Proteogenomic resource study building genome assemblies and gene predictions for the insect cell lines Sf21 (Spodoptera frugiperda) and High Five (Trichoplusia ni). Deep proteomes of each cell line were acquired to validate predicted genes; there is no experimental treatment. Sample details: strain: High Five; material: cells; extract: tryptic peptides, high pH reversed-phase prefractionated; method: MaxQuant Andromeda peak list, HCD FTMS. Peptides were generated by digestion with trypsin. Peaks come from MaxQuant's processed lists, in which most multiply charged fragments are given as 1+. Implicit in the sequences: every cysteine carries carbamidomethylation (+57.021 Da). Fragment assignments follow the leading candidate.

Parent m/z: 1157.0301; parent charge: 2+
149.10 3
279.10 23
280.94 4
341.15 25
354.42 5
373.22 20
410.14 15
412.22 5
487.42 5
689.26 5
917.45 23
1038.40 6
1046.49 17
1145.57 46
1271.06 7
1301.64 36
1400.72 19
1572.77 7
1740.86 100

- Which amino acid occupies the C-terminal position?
  Arginine [R].

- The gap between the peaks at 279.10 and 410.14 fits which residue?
  A residue mass of 131.04, that of methionine (M), matches the observed gap of 131.04.

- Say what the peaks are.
  373.22 → y3 +PTR
917.45 → y8
1046.49 → y9 +E
1145.57 → y10 +V
1301.64 → y12 +GV
1400.72 → y13 +V
1572.77 → y15 +GD
1740.86 → y17 +PA
279.10 → b2 +YD
410.14 → b3 +M
341.15 → int. PAGD

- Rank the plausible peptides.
  YDMYPAGDVGVVEGEMNIPTR
Confidence: confident, 99%

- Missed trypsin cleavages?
  None present.